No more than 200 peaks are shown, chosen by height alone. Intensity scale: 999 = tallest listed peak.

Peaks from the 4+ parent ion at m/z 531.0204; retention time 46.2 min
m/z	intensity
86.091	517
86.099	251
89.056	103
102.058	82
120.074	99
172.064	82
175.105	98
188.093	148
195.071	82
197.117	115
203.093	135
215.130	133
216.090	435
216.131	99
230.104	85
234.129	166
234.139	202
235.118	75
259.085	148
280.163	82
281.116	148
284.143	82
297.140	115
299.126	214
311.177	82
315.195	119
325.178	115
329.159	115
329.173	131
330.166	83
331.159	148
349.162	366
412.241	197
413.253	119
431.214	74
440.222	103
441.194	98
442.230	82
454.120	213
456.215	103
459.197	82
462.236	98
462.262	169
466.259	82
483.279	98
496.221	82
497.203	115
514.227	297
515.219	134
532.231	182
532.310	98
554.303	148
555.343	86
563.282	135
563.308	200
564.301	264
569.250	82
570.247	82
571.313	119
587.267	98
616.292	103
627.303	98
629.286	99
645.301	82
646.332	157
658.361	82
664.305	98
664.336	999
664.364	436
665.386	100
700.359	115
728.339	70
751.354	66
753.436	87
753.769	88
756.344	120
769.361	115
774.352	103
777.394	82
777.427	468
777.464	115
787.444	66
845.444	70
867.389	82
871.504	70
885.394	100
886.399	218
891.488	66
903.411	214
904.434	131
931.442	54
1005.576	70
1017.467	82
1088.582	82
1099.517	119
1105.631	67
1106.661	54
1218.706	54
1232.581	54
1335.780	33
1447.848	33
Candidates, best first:
  NTTQSLEEITNIITTIDSK [90%]
Molecular formula: C89H153N23O36
Theoretical neutral mass: 2120.0849 Da
Mass error: -15.2 ppm
Explained intensity: 25%
Cleavages seen: 7 of 18
Observed mass: 2120.052 Da
Fragment assignments: 462.262 is y4, 563.308 is y5, 664.364 is y6, 777.427 is y7, 1105.631 is y10, 1218.706 is y11, 774.352 is b7, 903.411 is b8, 331.159 is y3-H2O, 646.332 is y6-H2O, 1088.582 is y10-NH3, 665.386 is y12-H2O++, 514.227 is b5-H2O, 515.219 is b5-NH3, 627.303 is b6-H2O, 756.344 is b7-H2O, 885.394 is b8-H2O, 886.399 is b8-NH3, 1099.517 is b10-H2O, 86.099 is L/I immonium

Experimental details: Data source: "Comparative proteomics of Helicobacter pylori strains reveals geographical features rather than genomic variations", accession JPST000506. Sample details: organism: Helicobacter pylori. Enzyme: trypsin.